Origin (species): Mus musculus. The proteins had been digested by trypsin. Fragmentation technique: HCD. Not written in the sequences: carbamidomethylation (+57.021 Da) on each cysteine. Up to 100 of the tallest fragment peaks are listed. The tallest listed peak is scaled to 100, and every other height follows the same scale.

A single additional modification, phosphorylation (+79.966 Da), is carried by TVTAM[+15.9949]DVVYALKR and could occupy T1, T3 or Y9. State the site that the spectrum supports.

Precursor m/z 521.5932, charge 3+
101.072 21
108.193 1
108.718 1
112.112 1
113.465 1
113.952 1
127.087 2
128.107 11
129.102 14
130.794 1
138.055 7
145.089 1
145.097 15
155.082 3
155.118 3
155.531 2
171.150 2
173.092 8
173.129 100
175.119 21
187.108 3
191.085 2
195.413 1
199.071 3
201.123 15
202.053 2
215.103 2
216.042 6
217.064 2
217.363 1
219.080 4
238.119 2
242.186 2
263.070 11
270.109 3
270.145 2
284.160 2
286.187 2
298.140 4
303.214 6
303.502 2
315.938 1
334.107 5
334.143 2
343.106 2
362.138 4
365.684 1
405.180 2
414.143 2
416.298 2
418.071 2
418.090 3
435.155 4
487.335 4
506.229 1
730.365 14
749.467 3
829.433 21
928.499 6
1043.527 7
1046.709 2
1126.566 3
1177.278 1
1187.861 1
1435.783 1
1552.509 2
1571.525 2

A fit to y5 at 730.365, y6 at 829.433 and y8 at 1043.527 is obtained with Y9 and not with T3. Y9, not T1, is consistent with b2 at 201.123, y5 at 730.365 and y6 at 829.433. Localized to Y9: TVTAM[+15.9949]DVVY[+79.9663]ALKR.

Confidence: 0.99
Interpreted peaks: a2 = 173.129; y1 = 175.119; y6 = 829.433; b2 = 201.123; TA-CO internal = 145.097; y5 = 730.365; M[+15.9949]D internal = 263.070; TA internal = 173.092; y8 = 1043.527; y7 = 928.499; Imm-Y(ph) = 216.042; y2 = 303.214; AM[+15.9949]D internal = 334.107; AM[+15.9949] internal = 219.080; y4 = 487.335; TAM[+15.9949]D internal = 435.155; M[+15.9949]DV internal = 362.138; y9-CH4SO = 1126.566; TA-H2O internal = 155.082; DV-CO internal = 187.108; y3 = 416.298; VY[+79.9663]A internal = 414.143; y2-NH3 = 286.187; DV internal = 215.103; LK internal = 242.186; AM[+15.9949]-CO internal = 191.085; b3-H2O = 284.160; VY[+79.9663] internal = 343.106; y5^2 = 365.684